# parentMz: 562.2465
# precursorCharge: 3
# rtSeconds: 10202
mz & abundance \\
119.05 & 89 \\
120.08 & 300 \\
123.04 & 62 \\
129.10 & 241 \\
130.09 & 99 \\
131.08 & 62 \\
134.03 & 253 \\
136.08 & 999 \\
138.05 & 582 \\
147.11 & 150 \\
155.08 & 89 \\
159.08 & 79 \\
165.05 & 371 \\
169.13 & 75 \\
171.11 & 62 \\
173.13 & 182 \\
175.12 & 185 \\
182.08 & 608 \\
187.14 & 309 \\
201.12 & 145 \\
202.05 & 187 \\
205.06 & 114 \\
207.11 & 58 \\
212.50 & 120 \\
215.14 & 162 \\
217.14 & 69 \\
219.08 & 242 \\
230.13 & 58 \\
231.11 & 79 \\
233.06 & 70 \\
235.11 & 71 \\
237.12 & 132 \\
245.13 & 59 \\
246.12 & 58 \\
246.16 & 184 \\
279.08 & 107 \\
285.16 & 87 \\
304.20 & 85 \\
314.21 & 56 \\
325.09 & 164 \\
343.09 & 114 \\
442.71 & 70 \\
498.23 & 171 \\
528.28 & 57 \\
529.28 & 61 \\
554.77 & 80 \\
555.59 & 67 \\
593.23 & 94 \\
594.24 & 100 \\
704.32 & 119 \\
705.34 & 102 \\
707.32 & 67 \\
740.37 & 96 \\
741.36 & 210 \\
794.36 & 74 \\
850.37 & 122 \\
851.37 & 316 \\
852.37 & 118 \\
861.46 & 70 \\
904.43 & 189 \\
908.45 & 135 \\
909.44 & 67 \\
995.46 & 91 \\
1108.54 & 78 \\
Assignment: KDHADVSNQLYAC[+58.0055]Y 80% / anything else 20%
Neutral mass: 1683.718 Da
Matched peaks: {"182.08": "y1", "343.09": "y2", "995.46": "b9", "498.23": "b9²⁺", "1108.54": "b10", "554.77": "b10²⁺", "325.09": "y2-H2O", "850.37": "b8-NH3", "136.08": "imm Y"}

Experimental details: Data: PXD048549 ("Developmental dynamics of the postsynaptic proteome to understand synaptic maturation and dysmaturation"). Species listed for the study: Callithrix jacchus and Mus musculus. Experimental condition: health: normal; time: adult; extract: postsynaptic density fraction. Cleaved with trypsin. Precursors were fragmented using HCD; instrument: Q Exactive HF-X.